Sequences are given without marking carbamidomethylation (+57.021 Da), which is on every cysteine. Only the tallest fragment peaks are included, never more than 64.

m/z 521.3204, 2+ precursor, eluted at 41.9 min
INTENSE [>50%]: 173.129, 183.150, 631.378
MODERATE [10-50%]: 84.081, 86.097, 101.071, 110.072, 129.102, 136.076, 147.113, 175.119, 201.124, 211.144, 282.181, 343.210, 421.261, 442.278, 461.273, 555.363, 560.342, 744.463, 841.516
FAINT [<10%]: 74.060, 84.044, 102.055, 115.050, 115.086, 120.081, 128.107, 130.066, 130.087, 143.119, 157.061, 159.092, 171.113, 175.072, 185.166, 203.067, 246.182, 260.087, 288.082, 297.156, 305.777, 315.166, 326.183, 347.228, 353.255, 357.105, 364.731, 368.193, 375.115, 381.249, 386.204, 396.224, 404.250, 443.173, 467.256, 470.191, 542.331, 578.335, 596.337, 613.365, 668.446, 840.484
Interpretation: TVPLAVGGTVK 0.99
Modifications: none | Molecular formula: C47H84N12O14 | Monoisotopic mass: 1040.6230 Da | Error: +3.1 ppm | Matched intensity: 71% | Cleavages seen: 9 of 10 | Taxon: Toxoplasma gondii | Neutral mass: 1040.626 Da | Order not fixed by the main ion series: T1-V2
Peak assignments: [(74.060, "a1"), (84.081, "Imm-K-NH3"), (86.097, "Imm-L/I"), (115.050, "int GG"), (129.102, "y1-H2O"), (130.087, "y1-NH3"), (143.119, "int AV-CO"), (147.113, "y1"), (171.113, "int AV"), (173.129, "a2"), (183.150, "int PL-CO"), (201.124, "b2"), (211.144, "int PL"), (246.182, "y2"), (282.181, "int PLA"), (315.166, "int VGGT"), (347.228, "y3"), (381.249, "int VPLA"), (404.250, "y4"), (421.261, "y9^2"), (461.273, "y5"), (542.331, "y6-H2O"), (560.342, "y6"), (613.365, "y7-H2O"), (631.378, "y7"), (744.463, "y8"), (841.516, "y9")]

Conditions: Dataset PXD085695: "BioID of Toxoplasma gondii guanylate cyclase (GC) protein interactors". The biological source of the sample is Toxoplasma gondii RH. Experimental condition: strain: RH; material: tachyzoites (purified from human foreskin fibroblasts); treatment: biotin 160 µM; time: 18 h; medium: D10 medium on human foreskin fibroblasts; extract: streptavidin pull-down of biotinylated proteins, on-bead trypsin digest. The peptides come from proteins digested with trypsin. Instrument = Q Exactive.